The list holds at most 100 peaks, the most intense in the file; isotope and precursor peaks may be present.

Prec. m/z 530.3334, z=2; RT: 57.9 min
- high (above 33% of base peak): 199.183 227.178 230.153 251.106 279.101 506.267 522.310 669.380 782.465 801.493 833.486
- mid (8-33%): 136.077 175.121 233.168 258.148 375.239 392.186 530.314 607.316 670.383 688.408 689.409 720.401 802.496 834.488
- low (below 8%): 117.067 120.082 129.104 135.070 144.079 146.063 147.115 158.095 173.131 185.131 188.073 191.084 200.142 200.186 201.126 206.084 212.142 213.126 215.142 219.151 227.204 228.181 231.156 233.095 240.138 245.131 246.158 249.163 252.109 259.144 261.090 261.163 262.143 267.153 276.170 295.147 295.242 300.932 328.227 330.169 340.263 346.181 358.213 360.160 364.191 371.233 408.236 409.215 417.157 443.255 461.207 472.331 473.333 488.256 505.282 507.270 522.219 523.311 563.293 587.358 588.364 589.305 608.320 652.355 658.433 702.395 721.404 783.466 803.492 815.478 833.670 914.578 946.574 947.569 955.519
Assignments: 147.115 y1 | 262.143 y2 | 409.215 y3 | 506.267 y4 | 607.316 y5 | 720.401 y6 | 833.486 y7 | 946.574 y8 | 227.178 b2 | 340.263 b3 | 129.104 y1-H2O | 392.186 y3-NH3 | 488.256 y4-H2O | 589.305 y5-H2O | 702.395 y6-H2O | 815.478 y7-H2O | 199.183 a2 | 328.227 int(LIT) | 346.181 int(TPF) | 360.160 int(PFD) | 461.207 int(TPFD) | 120.082 immonium F | 200.186 a2 M+1 | 228.181 b2 M+1 | 507.270 y4 M+1 | 608.320 y5 M+1 | 721.404 y6 M+1 | 834.488 y7 M+1
Sequences that fit:
1) ILLITPFDK [99%]
Modifications: none | Molecular formula: C52H86N10O13 | Calculated monoisotopic mass: 1058.6376 Da | Explained intensity: 31% | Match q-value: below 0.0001 | Measured neutral mass: 1058.652 Da | Residues the ladder does not order: none
Likely also present: DYLFFVTR, charge 2, m/z 530.79; its peaks: 175.121 y1 | 276.170 y2 | 279.101 b2 | 375.239 y3 | 522.310 y4 | 669.380 y5 | 782.465 y6

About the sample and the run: The sample: material: bacterial cells; medium: meat simulation medium; time: exponential growth phase. Proteolysis: trypsin. Instrument used: Q Exactive HF-X. Fragmentation used: HCD.